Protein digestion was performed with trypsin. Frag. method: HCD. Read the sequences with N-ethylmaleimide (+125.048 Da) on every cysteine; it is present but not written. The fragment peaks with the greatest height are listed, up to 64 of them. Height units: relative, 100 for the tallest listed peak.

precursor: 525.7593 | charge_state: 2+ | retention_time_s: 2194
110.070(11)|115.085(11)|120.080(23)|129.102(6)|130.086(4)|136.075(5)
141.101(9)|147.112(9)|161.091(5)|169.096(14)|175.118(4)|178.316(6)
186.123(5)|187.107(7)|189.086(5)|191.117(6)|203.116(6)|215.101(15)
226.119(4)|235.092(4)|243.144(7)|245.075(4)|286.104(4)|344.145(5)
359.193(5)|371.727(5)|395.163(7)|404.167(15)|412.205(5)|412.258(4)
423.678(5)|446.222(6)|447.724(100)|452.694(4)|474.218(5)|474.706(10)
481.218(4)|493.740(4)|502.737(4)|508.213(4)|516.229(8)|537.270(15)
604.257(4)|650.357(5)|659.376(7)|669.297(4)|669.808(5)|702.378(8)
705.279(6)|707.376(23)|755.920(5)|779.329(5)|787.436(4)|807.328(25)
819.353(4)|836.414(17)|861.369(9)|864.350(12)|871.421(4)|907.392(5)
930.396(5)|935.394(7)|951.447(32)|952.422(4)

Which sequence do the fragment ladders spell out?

Neutral precursor mass: 1049.504 Da, from m/z 525.7593 at charge 2+.

y ladder, starting at 19.018 for water plus a proton, read from the C-terminus:
y1 147.112: +128.094 = K
y? 537.270: +390.158 = unidentified residues
y? 650.357: +113.087 = L/I
y? 707.376: +57.019 = G
y? 836.414: +129.038 = E
y? 951.447: +115.033 = D
Step from the final y ion to the whole peptide (MH+): 99.06 = V

b-ion ladder, read starting at the N-terminus, from a single proton (1.007):
b2 215.101: +214.094 = a gap that fits D + V (order open)
b3 344.145: +129.044 = E

So far the sequence reads VDEGL[390.158 Da]K, with masses in place of the unread parts. Each L may be isoleucine.

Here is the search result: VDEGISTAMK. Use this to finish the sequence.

390.158 Da is STAM, whose residues add up to 390.157.
The whole peptide comes to 1049.506 Da, against 1049.504 measured.

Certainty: 99%
Explained peaks: 951.447 y9, 707.376 y7, 836.414 y8, 537.270 y5, 215.101 b2, 147.112 y1, 187.107 a2, 129.102 y1-H2O, 650.357 y6, 359.193 int. GIST, 344.145 b3, 130.086 y1-NH3